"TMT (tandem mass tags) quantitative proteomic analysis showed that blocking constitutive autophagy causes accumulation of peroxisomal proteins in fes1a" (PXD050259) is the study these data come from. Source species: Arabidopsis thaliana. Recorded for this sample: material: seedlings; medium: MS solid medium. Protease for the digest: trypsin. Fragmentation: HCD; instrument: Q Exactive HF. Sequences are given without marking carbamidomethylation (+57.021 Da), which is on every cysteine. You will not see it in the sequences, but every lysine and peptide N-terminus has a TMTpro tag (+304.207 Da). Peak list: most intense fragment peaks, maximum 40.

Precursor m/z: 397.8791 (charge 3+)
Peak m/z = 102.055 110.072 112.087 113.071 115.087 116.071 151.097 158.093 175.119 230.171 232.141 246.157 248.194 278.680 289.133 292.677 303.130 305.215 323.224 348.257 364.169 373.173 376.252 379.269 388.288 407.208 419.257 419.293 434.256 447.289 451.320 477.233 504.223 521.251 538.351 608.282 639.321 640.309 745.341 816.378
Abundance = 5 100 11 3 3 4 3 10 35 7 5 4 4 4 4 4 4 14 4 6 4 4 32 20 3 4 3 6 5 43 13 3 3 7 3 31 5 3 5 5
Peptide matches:
#1 AAHSNTMR: almost certain
Mods: only the fixed ones
Elemental formula: C42[13C]7H83N15[15N]2O15S
Calculated monoisotopic mass: 1190.6151 Da
Error: +0.3 ppm
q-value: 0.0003
Neutral mass: 1190.615 Da
Residues whose order the peaks leave open: T6-M7
Annotated peaks:
110.072 imm. H
447.289 b2
175.119 y1
376.252 b1
608.282 y5
305.215 cleaved tag
112.087 imm. R-NH3
158.093 y1-NH3
521.251 y4
419.293 a2
348.257 a1
745.341 y6
816.378 y7
407.208 y3
289.133 y2-NH3
292.677 b3²⁺
364.169 y6-H2O²⁺
373.173 y6²⁺
303.130 SNT internal
504.223 y4-NH3